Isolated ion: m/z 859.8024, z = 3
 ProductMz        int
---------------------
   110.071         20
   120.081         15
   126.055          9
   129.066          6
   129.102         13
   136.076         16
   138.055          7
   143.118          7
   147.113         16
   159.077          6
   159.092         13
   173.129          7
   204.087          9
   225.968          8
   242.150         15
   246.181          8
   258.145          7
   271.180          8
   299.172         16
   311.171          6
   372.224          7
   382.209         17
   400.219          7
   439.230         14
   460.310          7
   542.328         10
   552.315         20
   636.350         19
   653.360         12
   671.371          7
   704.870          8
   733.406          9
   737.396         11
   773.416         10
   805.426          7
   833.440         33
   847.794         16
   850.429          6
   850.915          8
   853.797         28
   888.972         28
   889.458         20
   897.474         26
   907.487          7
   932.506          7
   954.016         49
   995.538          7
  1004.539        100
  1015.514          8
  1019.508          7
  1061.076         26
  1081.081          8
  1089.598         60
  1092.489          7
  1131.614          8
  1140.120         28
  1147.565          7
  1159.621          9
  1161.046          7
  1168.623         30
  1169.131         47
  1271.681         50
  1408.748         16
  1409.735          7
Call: AGLGTGLTLQGTVHPELAQSGELTVK
Probability correct: 99%
Modifications: none
Formula: C112H189N31O38
Explained intensity: 77%
Backbone bonds with an ion: 16 of 25
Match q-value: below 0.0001
Neutral mass: 2576.385 Da
Stretches of unproven order: A1-G2, G11-V13, P15-L17, A18-Q19, S20-E22, L23-T24
Peak labels:
- imm H, 110.071
- b2, 129.066
- y1-H2O, 129.102
- y1, 147.113
- int. GT, 159.077
- b3, 242.150
- y2, 246.181
- int. GTV, 258.145
- b4, 299.172
- a5, 372.224
- b5-H2O, 382.209
- b5, 400.219
- b6-H2O, 439.230
- y4, 460.310
- b7-H2O, 552.315
- y12(2+), 636.350
- b8-H2O, 653.360
- b8, 671.371
- y13(2+), 704.870
- y7, 733.406
- y16(2+), 833.440
- parent-H2O(3+), 853.797
- y17-NH3(2+), 888.972
- y17(2+), 897.474
- y9, 932.506
- y18(2+), 954.016
- y19-H2O(2+), 995.538
- y19(2+), 1004.539
- y20(2+), 1061.076
- y21-NH3(2+), 1081.081
- y21(2+), 1089.598
- y22-NH3(2+), 1131.614
- y22(2+), 1140.120
- y23-H2O(2+), 1159.621
- y23(2+), 1168.623
- y23(2+) isotope, 1169.131
- y12, 1271.681
- y13, 1408.748

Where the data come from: In terms of species, the sample is from Scophthalmus maximus. Sample conditions: material: liver lipid droplets; time: 48 hours post-injection; treatment: PBS injection (control). The proteins were cleaved with trypsin. Fragmentation was carried out by HCD, with Q Exactive HF as the instrument.